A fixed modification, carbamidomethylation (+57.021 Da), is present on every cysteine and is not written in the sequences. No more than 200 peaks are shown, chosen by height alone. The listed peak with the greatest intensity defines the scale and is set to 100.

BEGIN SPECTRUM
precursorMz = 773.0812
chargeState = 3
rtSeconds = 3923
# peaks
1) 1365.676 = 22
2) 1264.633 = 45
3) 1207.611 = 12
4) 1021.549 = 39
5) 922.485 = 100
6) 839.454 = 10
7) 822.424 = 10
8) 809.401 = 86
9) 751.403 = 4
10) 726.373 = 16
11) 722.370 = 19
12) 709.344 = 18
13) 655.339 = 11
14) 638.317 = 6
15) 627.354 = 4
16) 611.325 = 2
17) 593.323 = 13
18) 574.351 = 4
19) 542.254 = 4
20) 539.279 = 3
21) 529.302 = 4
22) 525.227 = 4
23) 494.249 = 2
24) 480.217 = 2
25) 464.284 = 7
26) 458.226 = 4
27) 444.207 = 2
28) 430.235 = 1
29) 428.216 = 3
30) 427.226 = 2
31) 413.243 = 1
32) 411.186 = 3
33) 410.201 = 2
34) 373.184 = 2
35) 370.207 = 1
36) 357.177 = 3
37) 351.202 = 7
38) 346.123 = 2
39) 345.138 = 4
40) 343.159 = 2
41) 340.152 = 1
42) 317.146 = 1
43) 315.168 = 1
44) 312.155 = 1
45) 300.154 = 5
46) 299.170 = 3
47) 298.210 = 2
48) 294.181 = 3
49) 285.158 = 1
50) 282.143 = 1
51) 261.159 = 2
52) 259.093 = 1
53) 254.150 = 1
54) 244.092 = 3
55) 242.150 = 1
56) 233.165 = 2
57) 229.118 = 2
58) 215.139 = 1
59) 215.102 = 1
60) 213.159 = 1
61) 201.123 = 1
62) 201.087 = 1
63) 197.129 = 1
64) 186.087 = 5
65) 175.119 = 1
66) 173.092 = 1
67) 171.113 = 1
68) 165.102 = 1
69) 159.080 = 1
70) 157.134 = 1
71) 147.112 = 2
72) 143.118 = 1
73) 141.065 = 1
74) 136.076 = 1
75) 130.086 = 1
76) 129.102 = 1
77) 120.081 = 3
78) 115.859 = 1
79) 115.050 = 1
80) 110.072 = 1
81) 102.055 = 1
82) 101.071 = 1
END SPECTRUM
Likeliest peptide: ANLQDIAILTGGEVISEELGFK [99%]
PTMs: none
Chemical formula: C103H169N25O35
Calculated mass: 2316.2213 Da
Error: +0.2 ppm
Intensity explained: 89%
Cleavages seen: 19 of 21
Source protein: Uncharacterized protein (PPAR00522_LOCUS16354, A0A7S0V829)
Protein positions: 314-335
Measured neutral mass: 2316.222 Da
Order not shown by the fragments: A1-N2, G12-E13
Explained peaks:
922.485: y8
809.401: y7
1264.633: y12
1021.549: y9
1365.676: y13
722.370: y6
709.344: b7-NH3
726.373: b7
593.323: y5
1207.611: y11
655.339: b6
822.424: b8-NH3
839.454: b8
351.202: y3
464.284: y4
638.317: b6-NH3
300.154: internal DIA
186.087: b2
542.254: b5
345.138: internal TGGE
525.227: b5-NH3
244.092: internal QD
299.170: b3
120.081: immonium F
357.177: internal LQD
294.181: y2
346.123: internal SEE
427.226: b4
343.159: internal GGEV
410.201: b4-NH3
298.210: internal IAI
147.112: y1
229.118: internal DI
129.102: y1-H2O
201.123: internal IS
197.129: internal LT-H2O
242.150: internal LQ
215.139: internal LT
171.113: internal LG
282.143: b3-NH3
130.086: y1-NH3
259.093: internal EE
213.159: internal VI
143.118: internal LG-CO
115.050: internal GG
102.055: immonium E
101.071: immonium Q

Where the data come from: The sample analysed here came from Polytomella sp. SAG 198.80. The enzyme used for digestion was trypsin. The instrument was Q Exactive HF.